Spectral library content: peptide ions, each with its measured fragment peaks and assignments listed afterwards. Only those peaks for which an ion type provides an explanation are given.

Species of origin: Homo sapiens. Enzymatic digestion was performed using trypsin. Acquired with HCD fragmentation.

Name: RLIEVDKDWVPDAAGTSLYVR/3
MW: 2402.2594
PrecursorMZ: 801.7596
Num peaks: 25
159.092 5 imm(W)
185.092 3 int PD-CO
213.086 5 int PD
274.116 3 int DW-CO
284.124 11 int PDA
302.112 4 int DW
355.275 2 a3
383.276 4 b3
476.266 10 b8-H2O++
485.273 9 b8++
512.311 13 b4
575.299 9 y11++
611.392 16 b5
618.845 3 b10-H2O++
627.841 3 b10++
726.412 29 b6
795.432 21 y7
854.513 11 b7
866.474 16 y8
937.514 26 y9
969.525 18 b8
1052.537 5 y10
1149.587 100 y11
1226.693 5 a10
1254.684 11 b10
Match confidence: confident